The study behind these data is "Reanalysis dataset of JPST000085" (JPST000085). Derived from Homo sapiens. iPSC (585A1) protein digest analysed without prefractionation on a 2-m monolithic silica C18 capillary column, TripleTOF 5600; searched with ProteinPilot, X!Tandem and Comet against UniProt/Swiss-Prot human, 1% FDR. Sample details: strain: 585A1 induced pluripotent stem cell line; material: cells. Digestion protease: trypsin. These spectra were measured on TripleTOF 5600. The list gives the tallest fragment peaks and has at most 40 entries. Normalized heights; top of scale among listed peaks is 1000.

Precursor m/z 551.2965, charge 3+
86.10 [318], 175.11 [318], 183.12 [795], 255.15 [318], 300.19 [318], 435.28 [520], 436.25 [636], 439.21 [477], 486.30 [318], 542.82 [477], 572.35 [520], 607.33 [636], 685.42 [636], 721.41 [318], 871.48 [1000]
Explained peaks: 685.42 is y5; 436.25 is y6(2+) +W; 607.33 is y9(2+) +ENV; 183.12 is a2
Call: (-17.03)-QVDLENVWLHFIR (fairly confident)
Formula: C78H114N20O20; Monoisotopic mass: 1650.8518 Da; Matched intensity: 36%; Cleavages seen: 3 of 12; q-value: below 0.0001; Precursor neutral mass: 1650.868 Da